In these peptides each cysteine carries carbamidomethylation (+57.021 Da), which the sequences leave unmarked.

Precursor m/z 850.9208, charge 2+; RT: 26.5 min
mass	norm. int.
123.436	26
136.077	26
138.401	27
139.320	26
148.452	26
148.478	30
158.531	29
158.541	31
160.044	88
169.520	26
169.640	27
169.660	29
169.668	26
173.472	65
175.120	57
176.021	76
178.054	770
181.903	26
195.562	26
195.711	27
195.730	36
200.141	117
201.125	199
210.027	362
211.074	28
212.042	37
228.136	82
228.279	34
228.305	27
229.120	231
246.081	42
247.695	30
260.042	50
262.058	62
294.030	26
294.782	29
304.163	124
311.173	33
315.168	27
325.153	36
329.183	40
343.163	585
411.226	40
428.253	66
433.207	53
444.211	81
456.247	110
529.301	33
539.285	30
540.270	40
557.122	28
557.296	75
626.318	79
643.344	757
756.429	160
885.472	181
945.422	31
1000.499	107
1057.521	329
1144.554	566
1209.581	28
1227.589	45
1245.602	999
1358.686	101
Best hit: DLNITSGDEIPIEER, confident
Calculated monoisotopic mass: 1699.8265 Da
Precursor error: +0.3 ppm
Intensity explained: 69%
Backbone bonds with an ion: 12 of 14
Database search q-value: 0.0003
From protein: Methylthioribose-1-phosphate isomerase (mtnA, A0A2C9CD35)
Residues: 278-292
Precursor neutral mass: 1699.827 Da
Specificity: one end was not made by the enzyme
Residues the ladder does not order: D1-L2, P11-I12
Assignments:
175.120  y1
200.141  internal LN-CO
201.125  a2
228.136  internal LN
229.120  b2
304.163  y2
311.173  internal NIT-H2O
315.168  a3
325.153  b3-H2O
329.183  internal NIT
343.163  b3
428.253  a4
433.207  y3
456.247  b4
529.301  a5
539.285  b5-H2O
540.270  b5-NH3
557.296  b5
626.318  b6-H2O
643.344  y5
756.429  y6
885.472  y7
945.422  b9
1000.499  y8
1057.521  y9
1144.554  y10
1227.589  y11-H2O
1245.602  y11
1358.686  y12

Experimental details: The material is from Candidatus Kuenenia stuttgartensis. Sample conditions: run type: fraction series; strain: CSTR1; material: cell extract; extract: size exclusion fraction F17 (0.5 mL); fraction: F17. Digestion of the proteins employed trypsin. Acquisition: HCD on Orbitrap Fusion.